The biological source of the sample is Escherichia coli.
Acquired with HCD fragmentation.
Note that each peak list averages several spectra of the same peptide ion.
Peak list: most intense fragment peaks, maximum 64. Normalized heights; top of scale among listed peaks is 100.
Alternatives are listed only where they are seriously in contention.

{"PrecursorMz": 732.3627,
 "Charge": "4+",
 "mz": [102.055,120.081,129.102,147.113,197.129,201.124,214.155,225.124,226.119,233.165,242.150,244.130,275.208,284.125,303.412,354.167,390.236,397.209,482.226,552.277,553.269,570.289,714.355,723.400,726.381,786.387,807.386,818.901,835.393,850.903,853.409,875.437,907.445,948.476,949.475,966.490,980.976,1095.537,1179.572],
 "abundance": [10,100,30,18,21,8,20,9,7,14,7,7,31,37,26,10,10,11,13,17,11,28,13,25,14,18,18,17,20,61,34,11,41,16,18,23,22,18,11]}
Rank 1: QIEAGAPADLFISADQKWM(ox)DYAVDKK
Estimated probability: 90%
Other possibilities: none
Modifications: oxidation on M19 | Elemental formula: C131H200N32O42S | Intensity explained: 86% | Protein match: Molybdate-binding protein ModA (modA, P37329) | Position in protein: 69-94 | Protein's organism: Escherichia coli
Annotation: Imm-E 102.055, Imm-F 120.081, y1-H2O 129.102, y1 147.113, int. IS 201.124, a2 214.155, b2-NH3 225.124, int. GAP 226.119, b2 242.150, int. DK 244.130, y2 275.208, int. PAD 284.125, b3-NH3 354.167, y3 390.236, int. PADL 397.209, b5-NH3 482.226, b6-H2O 552.277, b6 570.289, y11 2+ 714.355, y6 723.400, y20 3+ 786.387, y13 2+ 807.386, y14-CH4SO 2+ 818.901, b9-H2O 835.393, y14 2+ 850.903, b9 853.409, y15-CH4SO 2+ 875.437, y15 2+ 907.445, b10-H2O 948.476, b10-H2O M+1 949.475, b10 966.490, y16 2+ 980.976